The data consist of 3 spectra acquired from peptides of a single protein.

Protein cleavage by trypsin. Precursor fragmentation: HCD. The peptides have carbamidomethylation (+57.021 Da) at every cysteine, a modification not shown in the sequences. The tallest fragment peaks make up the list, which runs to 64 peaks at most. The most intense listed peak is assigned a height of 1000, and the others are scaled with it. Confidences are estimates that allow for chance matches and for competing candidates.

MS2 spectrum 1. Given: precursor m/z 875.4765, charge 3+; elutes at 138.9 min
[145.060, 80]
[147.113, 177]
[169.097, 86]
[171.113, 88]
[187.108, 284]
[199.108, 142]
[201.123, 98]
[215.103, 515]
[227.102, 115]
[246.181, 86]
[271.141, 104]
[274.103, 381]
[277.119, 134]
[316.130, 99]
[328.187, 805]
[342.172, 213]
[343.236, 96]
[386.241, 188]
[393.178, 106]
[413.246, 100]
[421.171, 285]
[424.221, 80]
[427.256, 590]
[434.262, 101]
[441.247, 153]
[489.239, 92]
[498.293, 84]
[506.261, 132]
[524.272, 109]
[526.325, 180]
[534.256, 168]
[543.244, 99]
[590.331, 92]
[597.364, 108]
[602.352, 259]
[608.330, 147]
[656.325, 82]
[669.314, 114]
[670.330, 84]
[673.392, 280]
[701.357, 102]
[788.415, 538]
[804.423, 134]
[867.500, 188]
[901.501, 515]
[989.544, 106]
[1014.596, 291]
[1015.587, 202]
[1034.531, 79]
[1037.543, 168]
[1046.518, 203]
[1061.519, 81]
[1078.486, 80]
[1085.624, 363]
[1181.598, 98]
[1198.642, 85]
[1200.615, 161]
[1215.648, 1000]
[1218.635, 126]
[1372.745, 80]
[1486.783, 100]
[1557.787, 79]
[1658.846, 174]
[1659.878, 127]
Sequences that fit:
#1 DVIVVAGNVVTADGTQALLDAGAEVVK (secure, 99%)
Annotation: 147.113 (y1), 171.113 (int(VA)), 187.108 (a2), 201.123 (int(VT)), 215.103 (b2), 246.181 (y2), 271.141 (int(GNV)), 328.187 (b3), 427.256 (b4), 526.325 (b5), 597.364 (b6), 602.352 (y6), 673.392 (y7), 788.415 (y8), 867.500 (b9), 901.501 (y9), 1014.596 (y10), 1085.624 (y11), 1486.783 (y15), 1658.846 (y17)
Further peaks fit a co-eluting peptide: SGEFLPEIEEAISSLK (2+, m/z 874.95): 145.060 (b2), 274.103 (b3), 421.171 (b4), 434.262 (y4), 534.256 (b5), 1215.648 (y11)

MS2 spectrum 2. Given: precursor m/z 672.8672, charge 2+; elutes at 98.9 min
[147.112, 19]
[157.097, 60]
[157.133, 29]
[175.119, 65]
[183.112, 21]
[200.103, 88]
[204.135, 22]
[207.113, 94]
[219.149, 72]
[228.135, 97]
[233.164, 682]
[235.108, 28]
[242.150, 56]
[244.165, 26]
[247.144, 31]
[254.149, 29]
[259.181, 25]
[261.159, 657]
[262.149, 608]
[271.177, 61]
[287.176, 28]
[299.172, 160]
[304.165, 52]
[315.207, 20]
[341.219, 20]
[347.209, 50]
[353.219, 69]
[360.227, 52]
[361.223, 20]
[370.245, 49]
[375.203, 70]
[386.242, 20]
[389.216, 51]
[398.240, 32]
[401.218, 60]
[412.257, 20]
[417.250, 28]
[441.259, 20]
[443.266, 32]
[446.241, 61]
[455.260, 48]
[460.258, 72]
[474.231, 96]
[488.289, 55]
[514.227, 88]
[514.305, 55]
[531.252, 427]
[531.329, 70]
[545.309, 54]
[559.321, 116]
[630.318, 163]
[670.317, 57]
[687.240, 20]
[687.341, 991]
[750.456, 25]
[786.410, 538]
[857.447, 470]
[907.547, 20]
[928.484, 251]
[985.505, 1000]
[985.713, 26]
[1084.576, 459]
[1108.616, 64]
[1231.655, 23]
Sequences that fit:
#1 LFVGAAVGVGPDSR (secure, 99%)
Annotation: 157.097 (int(VG)), 175.119 (y1), 200.103 (int(GAA)), 219.149 (int(FV-CO)), 228.135 (int(VGA)), 233.164 (a2), 242.150 (int(AAV)), 247.144 (int(FV)), 254.149 (int(VGP)), 261.159 (b2), 262.149 (y2), 299.172 (int(VGAA)), 304.165 (int(FVG)), 360.227 (b3), 375.203 (int(FVGA)), 417.250 (b4), 474.231 (y4), 488.289 (b5), 514.227 (y5-NH3), 531.252 (y5), 531.329 (a6), 559.321 (b6), 630.318 (y6), 670.317 (y7-NH3), 687.341 (y7), 786.410 (y8), 857.447 (y9), 928.484 (y10), 985.505 (y11), 1084.576 (y12)

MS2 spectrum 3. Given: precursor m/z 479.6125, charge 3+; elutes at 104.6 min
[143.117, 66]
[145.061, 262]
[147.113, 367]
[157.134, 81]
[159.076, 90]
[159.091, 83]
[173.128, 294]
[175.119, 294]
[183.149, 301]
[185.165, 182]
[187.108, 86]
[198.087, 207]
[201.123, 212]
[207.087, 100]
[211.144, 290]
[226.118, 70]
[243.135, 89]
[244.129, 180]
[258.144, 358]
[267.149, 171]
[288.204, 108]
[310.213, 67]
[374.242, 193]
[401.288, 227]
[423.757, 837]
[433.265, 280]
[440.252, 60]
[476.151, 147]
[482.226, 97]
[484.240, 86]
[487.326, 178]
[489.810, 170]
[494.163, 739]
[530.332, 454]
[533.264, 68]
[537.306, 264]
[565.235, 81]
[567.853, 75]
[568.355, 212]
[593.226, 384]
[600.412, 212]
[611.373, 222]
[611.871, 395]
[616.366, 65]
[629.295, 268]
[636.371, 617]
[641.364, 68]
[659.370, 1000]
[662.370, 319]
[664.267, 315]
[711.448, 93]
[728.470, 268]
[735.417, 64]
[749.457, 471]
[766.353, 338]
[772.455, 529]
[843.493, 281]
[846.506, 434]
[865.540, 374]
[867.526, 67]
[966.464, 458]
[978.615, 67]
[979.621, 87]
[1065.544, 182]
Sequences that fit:
#1 GSASGVIHQLIGGLK (secure, 99%)
Annotation: 145.061 (b2), 147.113 (y1), 198.087 (b3-H2O), 374.242 (y4), 433.265 (y8^2), 487.326 (y5), 489.810 (y9^2), 567.853 (y11^2), 600.412 (y6), 611.373 (y12^2), 711.448 (y7-NH3), 728.470 (y7), 865.540 (y8), 978.615 (y9)
Further peaks fit a co-eluting peptide: ISGLVTVHFGYDK (3+, m/z 479.26): 201.123 (b2), 258.144 (b3), 482.226 (y4), 629.295 (y5), 766.353 (y6), 1065.544 (y9)

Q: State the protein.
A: Inosine-5'-monophosphate dehydrogenase (guaB, Q6MLD1, Bdellovibrio bacteriovorus).

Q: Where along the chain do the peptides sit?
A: LFVGAAVGVGPDSR (216-229), DVIVVAGNVVTADGTQALLDAGAEVVK (268-294), GSASGVIHQLIGGLK (424-438).

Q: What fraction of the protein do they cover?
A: They cover 11% of the protein, 56 of its 487 residues.